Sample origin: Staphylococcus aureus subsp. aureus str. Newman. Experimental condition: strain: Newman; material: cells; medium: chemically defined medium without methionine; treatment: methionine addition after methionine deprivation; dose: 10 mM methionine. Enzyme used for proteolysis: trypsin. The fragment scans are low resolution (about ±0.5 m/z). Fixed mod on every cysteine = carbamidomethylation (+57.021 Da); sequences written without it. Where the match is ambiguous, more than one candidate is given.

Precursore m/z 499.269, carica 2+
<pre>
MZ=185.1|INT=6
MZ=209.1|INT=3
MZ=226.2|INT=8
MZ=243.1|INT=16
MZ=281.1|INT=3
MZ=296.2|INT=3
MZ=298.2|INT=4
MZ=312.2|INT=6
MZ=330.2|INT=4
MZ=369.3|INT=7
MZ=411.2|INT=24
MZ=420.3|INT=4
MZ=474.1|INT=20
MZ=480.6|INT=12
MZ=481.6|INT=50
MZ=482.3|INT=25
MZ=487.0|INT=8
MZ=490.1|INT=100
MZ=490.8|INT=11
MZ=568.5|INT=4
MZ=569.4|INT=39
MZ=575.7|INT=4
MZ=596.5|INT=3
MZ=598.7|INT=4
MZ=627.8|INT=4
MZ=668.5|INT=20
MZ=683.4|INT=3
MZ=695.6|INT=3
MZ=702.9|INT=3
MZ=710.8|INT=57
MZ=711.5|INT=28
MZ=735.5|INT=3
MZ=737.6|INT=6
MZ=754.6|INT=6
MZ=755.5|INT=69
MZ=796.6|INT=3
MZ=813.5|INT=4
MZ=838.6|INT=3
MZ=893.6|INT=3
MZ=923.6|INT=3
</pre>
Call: NQSVAEAIR(+10) 99%
PTMs: a heavy SILAC label on R9
Bonds covered: 6 of 8
Precursor neutral mass: 996.523 Da
Stretches of unproven order: N1-Q2, A5-E6
Interpreted peaks: y1 185.1, b2-NH3 226.2, b2 243.1, y2 298.2, b3-H2O 312.2, b3 330.2, y3 369.3, b4-H2O 411.2, parent-H2O++ 490.1, y5 569.4, y6 668.5, b7-NH3 683.4, y7-H2O 737.6, y7 755.5, b8 813.5